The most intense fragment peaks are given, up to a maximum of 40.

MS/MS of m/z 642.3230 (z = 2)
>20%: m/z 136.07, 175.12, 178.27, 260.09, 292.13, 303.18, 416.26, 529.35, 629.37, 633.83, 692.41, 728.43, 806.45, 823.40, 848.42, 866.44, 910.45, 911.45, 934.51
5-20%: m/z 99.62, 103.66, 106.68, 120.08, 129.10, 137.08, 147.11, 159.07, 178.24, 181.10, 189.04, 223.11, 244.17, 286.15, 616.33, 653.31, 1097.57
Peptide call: GEYQNYIIQR
How sure: very strong
Modified residues: none; Monoisotopic mass: 1282.6306 Da; Cleavages seen: 8 of 9
Interpreted peaks: {"imm Y": 136.07, "imm Y M+1": 137.08, "a2+": 159.07, "y1+": 175.12, "y2-NH3+": 286.15, "y2+": 303.18, "y3+": 416.26, "y4+": 529.35, "y5+": 692.41, "y6+": 806.45, "y7+": 934.51, "y8+": 1097.57}

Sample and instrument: Sample details: organism: Saccharomyces cerevisiae. For digestion, trypsin was used. The method of fragmentation was HCD.